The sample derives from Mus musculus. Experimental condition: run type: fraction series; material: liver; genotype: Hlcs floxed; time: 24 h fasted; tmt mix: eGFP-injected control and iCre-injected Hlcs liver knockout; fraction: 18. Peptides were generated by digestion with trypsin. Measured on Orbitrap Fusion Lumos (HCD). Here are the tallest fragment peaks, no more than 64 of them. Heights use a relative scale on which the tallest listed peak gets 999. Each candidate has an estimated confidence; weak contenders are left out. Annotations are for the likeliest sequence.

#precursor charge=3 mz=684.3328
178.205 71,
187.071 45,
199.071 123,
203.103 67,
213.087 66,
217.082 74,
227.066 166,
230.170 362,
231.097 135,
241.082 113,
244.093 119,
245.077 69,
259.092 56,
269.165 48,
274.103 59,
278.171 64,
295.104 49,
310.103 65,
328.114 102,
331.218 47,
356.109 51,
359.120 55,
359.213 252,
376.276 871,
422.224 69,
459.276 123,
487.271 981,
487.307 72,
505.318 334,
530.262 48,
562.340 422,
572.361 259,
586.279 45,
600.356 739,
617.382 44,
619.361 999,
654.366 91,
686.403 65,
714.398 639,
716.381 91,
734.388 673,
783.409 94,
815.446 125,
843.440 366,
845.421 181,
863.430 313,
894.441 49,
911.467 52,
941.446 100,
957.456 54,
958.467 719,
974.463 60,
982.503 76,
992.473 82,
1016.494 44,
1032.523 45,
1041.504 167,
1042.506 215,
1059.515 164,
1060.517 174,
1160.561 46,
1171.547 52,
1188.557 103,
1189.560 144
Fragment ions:
* 376.276 = y1+ +K[TMT6plex]
* 505.318 = y2+ +E
* 562.340 = y3+ +G
* 619.361 = y4+ +G
* 734.388 = y5+ +D
* 863.430 = y6+ +E
* 992.473 = y7+ +E
* 359.213 = b1+ +[TMT6plex]-E
* 487.271 = b2+ +Q
* 600.356 = b3+ +I
* 714.398 = b4+ +N
* 843.440 = b5+ +E
* 958.467 = b6+ +D
* 1059.515 = b7+ +T
* 1188.557 = b8+ +E
* 487.307 = y2-H2O+
* 716.381 = y5-H2O+
* 845.421 = y6-H2O+
* 974.463 = y7-H2O+
* 941.446 = b6-NH3+
* 1041.504 = b7-H2O+
* 331.218 = a1+
* 459.276 = a2+
* 572.361 = a3+
* 686.403 = a4+
* 815.446 = a5+
* 1160.561 = a8+
* 187.071 = internal-GE
* 199.071 = internal-DT-H2O
* 203.103 = internal-TE-CO
* 213.087 = internal-TE-H2O
* 217.082 = internal-DT
* 227.066 = internal-ED-H2O
* 231.097 = internal-TE
* 241.082 = internal-EE-H2O
* 244.093 = internal-NE
* 245.077 = internal-ED
* 259.092 = internal-EE
* 359.120 = internal-NED
* 230.170 = whole tag
* 1042.506 = b7-H2O+ isotope
* 1060.517 = b7+ isotope
* 1189.560 = b8+ isotope
Best match: [TMT6plex]-EQINEDTEEDGGEK[TMT6plex]
P(correct): 0.99
Close rivals: none
Chemical formula: C78[13C]8H137N19[15N]2O36
Mass error: +1.0 ppm
Matched intensity: 90%
Bonds covered: 13 of 13
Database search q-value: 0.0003
Species: Mus musculus
Measured neutral mass: 2049.977 Da